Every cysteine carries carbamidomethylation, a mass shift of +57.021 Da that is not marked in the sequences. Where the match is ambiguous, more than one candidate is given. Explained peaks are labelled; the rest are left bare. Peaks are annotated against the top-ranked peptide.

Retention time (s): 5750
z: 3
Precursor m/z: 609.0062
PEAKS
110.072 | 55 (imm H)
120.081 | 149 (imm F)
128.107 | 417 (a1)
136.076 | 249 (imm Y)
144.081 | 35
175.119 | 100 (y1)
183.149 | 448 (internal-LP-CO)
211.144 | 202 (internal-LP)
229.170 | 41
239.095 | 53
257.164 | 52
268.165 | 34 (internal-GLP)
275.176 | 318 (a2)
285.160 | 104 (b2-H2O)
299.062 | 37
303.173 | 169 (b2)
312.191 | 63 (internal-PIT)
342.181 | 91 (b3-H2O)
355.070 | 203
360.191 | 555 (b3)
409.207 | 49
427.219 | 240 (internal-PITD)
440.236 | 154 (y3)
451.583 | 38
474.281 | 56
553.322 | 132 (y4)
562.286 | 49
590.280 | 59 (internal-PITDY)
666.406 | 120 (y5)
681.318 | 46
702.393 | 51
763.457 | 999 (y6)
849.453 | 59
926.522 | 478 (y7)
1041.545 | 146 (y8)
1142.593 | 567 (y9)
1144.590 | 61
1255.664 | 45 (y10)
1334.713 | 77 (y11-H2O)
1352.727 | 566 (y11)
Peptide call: (ac)-LFGLPITDYPLLHQR
Confidence: high
PTMs: acetylation on the N-terminus; Formula: C87H133N21O22; Source protein: Male fertility factor kl3 (kl-3, A8Y5B7); Taxon: Drosophila melanogaster; Observed mass: 1823.997 Da; Order taken from the database: L1-F2, H13-Q14

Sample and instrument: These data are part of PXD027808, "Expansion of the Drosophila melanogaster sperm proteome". This one is from Drosophila melanogaster. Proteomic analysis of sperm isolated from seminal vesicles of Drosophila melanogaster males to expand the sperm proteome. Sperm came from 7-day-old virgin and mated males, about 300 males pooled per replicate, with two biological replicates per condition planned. Sample details: strain: w1118; material: sperm from seminal vesicles; time: 7 days old; medium: cornmeal medium. Protease used: trypsin. Instrument = Q Exactive.